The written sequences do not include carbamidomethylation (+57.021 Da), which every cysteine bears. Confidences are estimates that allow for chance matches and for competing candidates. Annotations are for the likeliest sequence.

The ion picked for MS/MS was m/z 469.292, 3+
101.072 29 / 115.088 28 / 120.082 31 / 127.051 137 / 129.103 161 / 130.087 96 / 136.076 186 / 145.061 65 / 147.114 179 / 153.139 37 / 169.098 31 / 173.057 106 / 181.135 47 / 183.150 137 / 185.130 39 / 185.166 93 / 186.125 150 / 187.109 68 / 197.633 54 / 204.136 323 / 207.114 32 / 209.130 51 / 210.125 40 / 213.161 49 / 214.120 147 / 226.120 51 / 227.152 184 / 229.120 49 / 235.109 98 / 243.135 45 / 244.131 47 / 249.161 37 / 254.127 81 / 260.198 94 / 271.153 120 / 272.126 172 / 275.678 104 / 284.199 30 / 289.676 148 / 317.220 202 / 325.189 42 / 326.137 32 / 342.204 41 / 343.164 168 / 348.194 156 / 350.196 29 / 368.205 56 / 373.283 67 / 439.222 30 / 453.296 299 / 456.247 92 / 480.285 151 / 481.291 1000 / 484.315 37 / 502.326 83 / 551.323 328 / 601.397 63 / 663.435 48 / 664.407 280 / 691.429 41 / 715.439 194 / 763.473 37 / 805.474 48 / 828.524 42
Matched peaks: 147.114 = y1 | 260.198 = y2 | 373.283 = y3 | 502.326 = y4 | 601.397 = y5 | 715.439 = y6 | 828.524 = y7 | 271.153 = b2 | 368.205 = b3 | 481.291 = b4 | 289.676 = b5++ | 691.429 = b6 | 805.474 = b7 | 129.103 = y1-H2O | 130.087 = y1-NH3 | 484.315 = y4-H2O | 254.127 = b2-NH3 | 350.196 = b3-H2O | 453.296 = a4 | 663.435 = a6 | 325.189 = internal-PIN | 342.204 = internal-VEL | 343.164 = internal-NVE
Peptide call: NRPIPINVELLK (confidence 99%)
Explained intensity: 44% | Backbone bonds with an ion: 10 of 11 | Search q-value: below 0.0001 | Protein's organism: Candida albicans | Order not shown by the fragments: N1-R2
Likely interfering peptide: GDVLAYLGK (2+), giving 173.057 = b2 | 204.136 = y2 | 272.126 = b3 | 317.220 = y3 | 456.247 = b5 | 480.285 = y4 | 551.323 = y5 | 664.407 = y6 | 763.473 = y7

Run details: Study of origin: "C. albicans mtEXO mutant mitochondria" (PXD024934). This sample is of Candida albicans origin. Recorded for this sample: material: isolated mitochondria; extract: FASP trypsin digest. Enzymatic digestion was performed using trypsin. Recorded with HCD fragmentation (instrument: LTQ Orbitrap Elite).